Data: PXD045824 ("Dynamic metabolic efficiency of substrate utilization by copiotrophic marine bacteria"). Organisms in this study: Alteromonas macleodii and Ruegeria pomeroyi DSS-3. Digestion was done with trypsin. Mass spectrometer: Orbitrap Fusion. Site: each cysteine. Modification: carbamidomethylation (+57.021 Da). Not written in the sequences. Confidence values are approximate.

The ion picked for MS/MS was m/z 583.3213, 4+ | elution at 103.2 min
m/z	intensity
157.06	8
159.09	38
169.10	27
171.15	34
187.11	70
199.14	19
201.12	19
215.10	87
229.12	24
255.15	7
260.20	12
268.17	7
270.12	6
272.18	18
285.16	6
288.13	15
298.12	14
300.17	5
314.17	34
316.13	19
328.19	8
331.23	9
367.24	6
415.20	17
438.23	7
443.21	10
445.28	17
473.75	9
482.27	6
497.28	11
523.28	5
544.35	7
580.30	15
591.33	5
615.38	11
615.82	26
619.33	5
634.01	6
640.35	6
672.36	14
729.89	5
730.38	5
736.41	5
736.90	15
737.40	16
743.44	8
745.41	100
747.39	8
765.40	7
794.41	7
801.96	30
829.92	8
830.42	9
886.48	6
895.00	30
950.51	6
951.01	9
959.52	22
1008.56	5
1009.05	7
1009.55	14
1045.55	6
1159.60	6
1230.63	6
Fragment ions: 260.20 -> y2 +LK, 331.23 -> y3 +A, 445.28 -> y4 +N, 544.35 -> y5 +V, 615.38 -> y6 +A, 743.44 -> y7 +Q, 1008.56 -> y9 +HQ, 640.35 -> y11^2 +RD, 745.41 -> y13^2 +PI, 497.28 -> y13^3, 801.96 -> y14^2 +L, 895.00 -> y15^2 +W, 959.52 -> y16^2 +E, 1009.05 -> y17^2 +V, 215.10 -> b2 +VD, 314.17 -> b3 +V, 730.38 -> b12^2, 736.41 -> y13-H2O^2, 736.90 -> y13-NH3^2, 886.48 -> y15-NH3^2, 950.51 -> y16-H2O^2, 951.01 -> y16-NH3^2, 187.11 -> a2, 171.15 -> VV-CO internal, 199.14 -> VV internal, 201.12 -> VE-CO internal, 229.12 -> VE internal, 272.18 -> WL-CO internal, 285.16 -> AVN internal, 288.13 -> EW-CO internal, 298.12 -> EW-H2O internal, 300.17 -> WL internal, 316.13 -> EW internal, 328.19 -> VVE internal, 415.20 -> VEW internal, 443.21 -> DVVE internal, 482.27 -> PIRD internal, 619.33 -> PIRDH internal, 747.39 -> PIRDHQ internal, 159.09 -> imm(W), 1009.55 -> y17^2 isotope
Proposed peptides:
1) VDVVEWLPIRDHQQAVNALK - almost certain, 99%
Theoretical neutral mass: 2329.2543 Da; Error: +0.8 ppm; Intensity explained: 78%; Cleavages seen: 15 of 19